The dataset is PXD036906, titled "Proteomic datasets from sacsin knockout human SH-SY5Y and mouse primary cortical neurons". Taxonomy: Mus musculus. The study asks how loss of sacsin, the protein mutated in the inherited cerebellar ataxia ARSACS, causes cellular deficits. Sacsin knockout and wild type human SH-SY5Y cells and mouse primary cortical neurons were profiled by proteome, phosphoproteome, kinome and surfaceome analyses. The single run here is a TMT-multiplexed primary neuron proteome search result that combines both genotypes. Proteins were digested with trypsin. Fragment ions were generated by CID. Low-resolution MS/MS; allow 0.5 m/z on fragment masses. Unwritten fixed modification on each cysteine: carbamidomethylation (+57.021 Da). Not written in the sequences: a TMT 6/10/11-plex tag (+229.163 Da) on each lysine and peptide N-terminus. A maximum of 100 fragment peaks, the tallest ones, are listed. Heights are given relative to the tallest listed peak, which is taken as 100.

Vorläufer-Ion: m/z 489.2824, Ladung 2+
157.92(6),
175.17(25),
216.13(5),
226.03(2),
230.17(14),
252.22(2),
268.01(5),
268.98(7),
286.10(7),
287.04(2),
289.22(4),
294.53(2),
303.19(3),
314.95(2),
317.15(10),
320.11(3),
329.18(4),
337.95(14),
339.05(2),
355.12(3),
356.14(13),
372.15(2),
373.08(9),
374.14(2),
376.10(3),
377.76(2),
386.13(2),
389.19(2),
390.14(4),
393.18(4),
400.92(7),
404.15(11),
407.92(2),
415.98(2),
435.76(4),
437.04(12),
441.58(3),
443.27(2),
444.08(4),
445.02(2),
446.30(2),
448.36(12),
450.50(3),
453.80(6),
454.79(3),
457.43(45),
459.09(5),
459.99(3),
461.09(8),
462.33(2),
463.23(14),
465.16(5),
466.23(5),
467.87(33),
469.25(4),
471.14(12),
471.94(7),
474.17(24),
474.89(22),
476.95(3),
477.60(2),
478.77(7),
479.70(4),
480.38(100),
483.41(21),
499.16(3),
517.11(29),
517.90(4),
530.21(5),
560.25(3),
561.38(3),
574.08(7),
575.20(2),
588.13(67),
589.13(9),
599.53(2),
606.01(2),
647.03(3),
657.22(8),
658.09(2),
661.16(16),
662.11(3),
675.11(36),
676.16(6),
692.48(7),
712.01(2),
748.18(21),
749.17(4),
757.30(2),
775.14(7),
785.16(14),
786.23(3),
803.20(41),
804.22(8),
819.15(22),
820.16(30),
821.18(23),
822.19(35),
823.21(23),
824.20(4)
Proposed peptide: SSLASQR
P(correct): 0.98
PTMs: only the fixed ones; Formula: C37[13C]4H73N12[15N]O14; Precursor error: -0.2 ppm; Explained intensity: 42%; From protein: Junctophilin-3 (Jph3, Q9ET77); Location: 232-238; Protein's organism: Mus musculus; Neutral mass: 976.550 Da
Interpreted peaks:
  157.92 y(1)-NH3
  175.17 y(1)
  317.15 b(1)
  373.08 y(3)-NH3
  374.14 y(3)-NH3 M+1
  376.10 a(2)
  390.14 y(3)
  404.15 b(2)
  444.08 y(4)-NH3
  461.09 y(4)
  480.38 prec-H2O^2+
  499.16 b(3)-H2O
  517.11 b(3)
  574.08 y(5)
  575.20 y(5) M+1
  588.13 b(4)
  589.13 b(4) M+1
  657.22 b(5)-H2O
  658.09 b(5)-H2O M+1
  661.16 y(6)
  662.11 y(6) M+1
  675.11 b(5)
  676.16 b(5) M+1
  785.16 b(6)-H2O
  803.20 b(6)
  804.22 b(6) M+1